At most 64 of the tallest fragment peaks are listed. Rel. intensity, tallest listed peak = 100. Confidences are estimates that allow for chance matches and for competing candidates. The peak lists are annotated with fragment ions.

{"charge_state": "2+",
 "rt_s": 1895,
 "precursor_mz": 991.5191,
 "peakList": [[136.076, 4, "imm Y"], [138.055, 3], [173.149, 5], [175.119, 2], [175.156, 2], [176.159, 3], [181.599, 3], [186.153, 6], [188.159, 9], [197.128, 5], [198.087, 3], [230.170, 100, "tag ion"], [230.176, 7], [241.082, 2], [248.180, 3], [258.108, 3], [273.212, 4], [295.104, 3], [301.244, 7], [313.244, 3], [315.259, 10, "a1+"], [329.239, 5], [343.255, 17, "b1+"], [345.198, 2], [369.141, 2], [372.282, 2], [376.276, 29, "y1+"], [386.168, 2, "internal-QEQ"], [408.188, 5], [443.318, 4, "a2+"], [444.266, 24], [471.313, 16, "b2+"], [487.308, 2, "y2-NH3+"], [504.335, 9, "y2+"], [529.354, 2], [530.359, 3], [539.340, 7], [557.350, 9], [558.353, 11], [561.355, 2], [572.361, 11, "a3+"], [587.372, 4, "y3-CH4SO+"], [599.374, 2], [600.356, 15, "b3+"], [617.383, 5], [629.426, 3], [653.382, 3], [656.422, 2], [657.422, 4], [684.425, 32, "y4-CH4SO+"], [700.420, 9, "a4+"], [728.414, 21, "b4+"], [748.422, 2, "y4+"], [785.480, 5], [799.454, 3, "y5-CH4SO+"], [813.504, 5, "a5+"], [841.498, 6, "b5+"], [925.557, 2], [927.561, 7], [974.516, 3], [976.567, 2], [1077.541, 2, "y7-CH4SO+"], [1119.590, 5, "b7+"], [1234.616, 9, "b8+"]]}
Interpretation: (tmt)-LQEQIYDDPM(ox)QK(tmt) [near certain, 99%]
PTMs: a TMT 6/10/11-plex tag on the N-terminus, oxidation on M10 and a TMT 6/10/11-plex tag on K12
Molecular formula: C81[13C]8H142N18[15N]2O28S
Monoisotopic mass: 1981.0232 Da
Precursor error: +0.2 ppm
Explained intensity: 63%
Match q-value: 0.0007
Protein match: Protein piccolo (Pclo, Q9JKS6)
Observed mass: 1981.024 Da
Order not shown by the fragments: Y6-D7, P9-M10

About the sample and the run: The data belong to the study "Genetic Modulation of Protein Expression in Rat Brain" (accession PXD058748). Taxon: Rattus norvegicus. Protease used: trypsin. Measured on Orbitrap Fusion (HCD).